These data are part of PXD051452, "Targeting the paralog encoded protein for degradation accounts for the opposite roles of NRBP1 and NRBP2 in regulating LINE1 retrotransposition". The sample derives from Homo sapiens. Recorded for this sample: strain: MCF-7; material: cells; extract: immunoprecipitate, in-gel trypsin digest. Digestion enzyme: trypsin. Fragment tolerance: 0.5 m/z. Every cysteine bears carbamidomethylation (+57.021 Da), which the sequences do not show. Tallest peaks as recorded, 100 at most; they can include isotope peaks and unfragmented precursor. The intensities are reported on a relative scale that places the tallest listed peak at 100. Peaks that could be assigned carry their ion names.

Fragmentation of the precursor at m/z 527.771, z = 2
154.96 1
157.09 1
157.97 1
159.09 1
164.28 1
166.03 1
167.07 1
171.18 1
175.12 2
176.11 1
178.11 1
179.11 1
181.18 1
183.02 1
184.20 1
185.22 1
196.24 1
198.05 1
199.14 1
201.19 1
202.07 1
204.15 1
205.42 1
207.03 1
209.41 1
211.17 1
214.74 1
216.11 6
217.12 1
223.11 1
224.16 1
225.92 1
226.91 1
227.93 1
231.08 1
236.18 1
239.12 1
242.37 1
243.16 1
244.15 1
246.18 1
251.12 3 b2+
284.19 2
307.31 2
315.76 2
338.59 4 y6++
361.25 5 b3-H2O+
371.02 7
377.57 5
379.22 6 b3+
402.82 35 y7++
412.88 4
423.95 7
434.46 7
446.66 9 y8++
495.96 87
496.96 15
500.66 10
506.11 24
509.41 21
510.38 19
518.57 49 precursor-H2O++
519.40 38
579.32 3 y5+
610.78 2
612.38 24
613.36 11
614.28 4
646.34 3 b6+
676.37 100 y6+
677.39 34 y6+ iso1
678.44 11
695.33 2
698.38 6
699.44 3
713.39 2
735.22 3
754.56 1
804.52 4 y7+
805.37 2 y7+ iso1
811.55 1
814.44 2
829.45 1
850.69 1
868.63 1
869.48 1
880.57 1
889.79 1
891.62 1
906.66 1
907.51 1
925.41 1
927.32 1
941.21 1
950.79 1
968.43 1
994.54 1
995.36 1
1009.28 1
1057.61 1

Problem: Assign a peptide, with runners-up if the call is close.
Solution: YSKPGLSM[Oxidation]R
Conf.: 0.98

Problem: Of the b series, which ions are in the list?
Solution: b2, b3 and b6.

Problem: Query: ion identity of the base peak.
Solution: m/z 676.37: y6+, the last 6 residues (PGLSMR), charge 1+.